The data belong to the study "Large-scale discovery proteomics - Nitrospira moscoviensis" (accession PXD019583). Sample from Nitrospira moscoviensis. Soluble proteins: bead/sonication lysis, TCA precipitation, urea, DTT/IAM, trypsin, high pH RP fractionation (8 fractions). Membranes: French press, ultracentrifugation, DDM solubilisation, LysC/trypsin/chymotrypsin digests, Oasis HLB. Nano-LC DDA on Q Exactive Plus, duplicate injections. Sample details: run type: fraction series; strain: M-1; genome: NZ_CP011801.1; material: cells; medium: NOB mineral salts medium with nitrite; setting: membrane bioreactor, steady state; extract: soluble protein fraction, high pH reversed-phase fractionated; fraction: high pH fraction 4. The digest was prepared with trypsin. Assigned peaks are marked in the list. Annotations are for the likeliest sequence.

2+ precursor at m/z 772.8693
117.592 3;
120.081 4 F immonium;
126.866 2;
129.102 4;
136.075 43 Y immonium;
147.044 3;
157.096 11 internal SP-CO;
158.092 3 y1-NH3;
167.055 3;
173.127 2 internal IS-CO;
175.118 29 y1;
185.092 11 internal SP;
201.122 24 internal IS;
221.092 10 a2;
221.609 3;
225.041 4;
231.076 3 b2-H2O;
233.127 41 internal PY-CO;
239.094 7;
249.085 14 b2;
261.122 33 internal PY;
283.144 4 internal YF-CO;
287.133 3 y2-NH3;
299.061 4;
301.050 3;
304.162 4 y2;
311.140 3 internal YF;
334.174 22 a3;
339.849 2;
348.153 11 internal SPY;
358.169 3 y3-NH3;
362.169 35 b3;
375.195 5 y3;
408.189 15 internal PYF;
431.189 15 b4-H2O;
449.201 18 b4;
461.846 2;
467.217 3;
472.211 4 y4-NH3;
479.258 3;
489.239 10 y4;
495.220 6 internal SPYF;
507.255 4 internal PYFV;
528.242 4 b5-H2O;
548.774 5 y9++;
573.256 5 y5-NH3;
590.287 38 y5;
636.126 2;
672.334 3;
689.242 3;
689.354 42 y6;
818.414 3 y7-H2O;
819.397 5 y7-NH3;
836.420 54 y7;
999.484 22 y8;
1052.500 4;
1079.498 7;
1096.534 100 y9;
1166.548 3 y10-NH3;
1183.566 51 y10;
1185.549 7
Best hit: [Formyl]-GYISPYFVTNAER, 90%
PTMs: formylation on the N-terminus
Molecular formula: C71H101N17O22
Calculated mass: 1543.7307 Da
Error: -4.3 ppm
Protein's organism: Nitrospira moscoviensis
Residues whose order the peaks leave open: G1-Y2